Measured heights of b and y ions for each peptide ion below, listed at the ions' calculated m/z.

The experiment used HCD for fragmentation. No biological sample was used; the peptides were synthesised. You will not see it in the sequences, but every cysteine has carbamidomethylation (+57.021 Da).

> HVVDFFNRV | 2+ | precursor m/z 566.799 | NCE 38
    118.09, 2 y1
    237.13, 58 b2
    274.19, 3 y2
    336.20, 4 b3
    388.23, 4 y3
    451.23, 3 b4
    508.26, 2 b8²⁺
    535.30, 4 y4
    598.30, 2 b5
    682.37, 76 y5
    745.37, 1 b6
    797.39, 63 y6
    896.46, 100 y7
    995.53, 35 y8

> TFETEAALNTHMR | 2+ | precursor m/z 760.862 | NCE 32
    175.12, 12 y1
    249.12, 70 b2
    306.16, 12 y2
    378.17, 26 b3
    421.72, 4 y7²⁺
    443.22, 12 y3
    457.24, 4 y8²⁺
    479.21, 8 b4
    521.76, 3 y9²⁺
    544.27, 17 y4
    572.28, 10 y10²⁺
    608.26, 4 b5
    636.80, 11 y11²⁺
    658.31, 42 y5
    679.29, 4 b6
    710.34, 3 y12²⁺
    750.33, 3 b7
    771.39, 56 y6
    842.43, 79 y7
    913.47, 100 y8
    1042.51, 61 y9
    1143.56, 79 y10
    1215.56, 1 b11
    1272.60, 56 y11
    1419.67, 2 y12

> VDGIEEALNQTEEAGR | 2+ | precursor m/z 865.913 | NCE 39
    175.12, 32 y1
    215.10, 50 b2
    232.14, 60 y2
    272.12, 100 b3
    303.18, 43 y3
    385.21, 3 b4
    432.22, 27 y4
    514.25, 1 b5
    561.26, 11 y5
    643.29, 1 b6
    662.31, 18 y6
    714.33, 1 b7
    790.37, 10 y7
    904.41, 30 y8
    1017.50, 23 y9
    1088.53, 24 y10
    1217.58, 18 y11
    1346.62, 22 y12
    1459.70, 1 y13
    1499.69, 1 b14
    1516.72, 2 y14
    1631.75, 1 y15

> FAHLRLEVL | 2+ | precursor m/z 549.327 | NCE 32
    132.10, 18 y1
    219.11, 9 b2
    231.17, 13 y2
    313.18, 6 b5²⁺
    356.17, 25 b3
    369.72, 4 b6²⁺
    434.25, 67 b7²⁺
    440.27, 100 y7²⁺
    469.26, 3 b4
    475.79, 16 y8²⁺
    483.78, 25 b8²⁺
    625.36, 7 b5
    629.40, 24 y5
    738.44, 3 b6
    742.48, 63 y6
    867.48, 50 b7
    879.54, 44 y7
    950.58, 11 y8
    966.55, 11 b8

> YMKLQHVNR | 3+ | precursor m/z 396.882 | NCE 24
    175.12, 4 y1
    194.62, 1 y3²⁺
    263.15, 9 y4²⁺
    289.16, 9 y2
    295.11, 4 b2
    327.18, 2 y5²⁺
    332.68, 1 b5²⁺
    383.72, 15 y6²⁺
    388.23, 19 y3
    401.21, 4 b6²⁺
    423.21, 1 b3
    447.77, 100 y7²⁺
    450.74, 1 b7²⁺
    507.76, 1 b8²⁺
    513.29, 74 y8²⁺
    525.29, 18 y4
    536.29, 1 b4
    653.35, 12 y5
    664.35, 1 b5
    766.43, 12 y6
    801.41, 1 b6
    894.53, 1 y7
    900.48, 1 b7

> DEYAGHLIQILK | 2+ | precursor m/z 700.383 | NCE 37
    147.11, 69 y1
    245.08, 100 b2
    260.20, 45 y2
    373.28, 13 y3
    408.14, 23 b3
    432.79, 11 y7²⁺
    461.30, 8 y8²⁺
    496.82, 8 y9²⁺
    501.34, 21 y4
    578.35, 8 y10²⁺
    614.42, 19 y5
    673.26, 41 b6
    727.51, 22 y6
    786.34, 41 b7
    864.57, 9 y7
    899.43, 36 b8
    921.59, 22 y8
    992.63, 12 y9
    1027.48, 35 b9
    1140.57, 12 b10
    1155.69, 9 y10

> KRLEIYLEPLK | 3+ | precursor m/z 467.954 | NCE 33
    147.11, 98 y1
    260.20, 34 y2
    357.25, 100 y3
    402.24, 15 b6²⁺
    486.29, 23 y4
    523.31, 10 b8²⁺
    527.33, 44 b4
    599.38, 43 y5
    637.38, 9 y10²⁺
    640.41, 35 b5
    762.44, 44 y6
    803.48, 16 b6
    916.56, 15 b7
    1045.60, 11 b8